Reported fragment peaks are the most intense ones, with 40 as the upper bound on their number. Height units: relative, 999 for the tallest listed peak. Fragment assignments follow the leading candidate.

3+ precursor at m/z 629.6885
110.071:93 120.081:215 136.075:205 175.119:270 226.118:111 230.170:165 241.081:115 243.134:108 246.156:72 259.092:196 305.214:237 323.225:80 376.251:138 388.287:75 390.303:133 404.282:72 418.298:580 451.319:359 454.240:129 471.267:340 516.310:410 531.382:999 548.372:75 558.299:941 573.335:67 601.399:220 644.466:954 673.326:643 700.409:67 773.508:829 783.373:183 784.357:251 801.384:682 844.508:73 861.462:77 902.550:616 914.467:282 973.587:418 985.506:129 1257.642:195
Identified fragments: y1 +R = 175.12, y2 +A = 246.16, y4 +PQ = 471.27, y5 +S = 558.30, y6 +D = 673.33, y7 +Q = 801.38, y8 +L = 914.47, y9 +A = 985.51, b1 +[TMTpro]-L = 418.30, b2 +L = 531.38, b3 +L = 644.47, b4 +E = 773.51, b5 +E = 902.55, b6 +A = 973.59, y4-NH3 = 454.24, y7-H2O = 783.37, y7-NH3 = 784.36, a1 = 390.30, int. PQ = 226.12, int. EE-H2O = 241.08, int. LE = 243.13, int. EE = 259.09, intact tag = 305.21
Peptide call: [TMTpro]-LLLEEALQDSPQAR, 99%
Modified residues: a TMTpro tag on the N-terminus
Share of listed intensity explained: 78%
Bond coverage: 12 of 13
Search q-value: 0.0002
Species: Mus musculus
Measured neutral mass: 1886.044 Da

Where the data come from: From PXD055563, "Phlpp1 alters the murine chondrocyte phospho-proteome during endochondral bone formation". organism=Mus musculus. Experimental condition: material: chondrocytes; extract: total protein (unenriched); fraction: 03. Digestion was done with trypsin. Instrument = Orbitrap Fusion Lumos.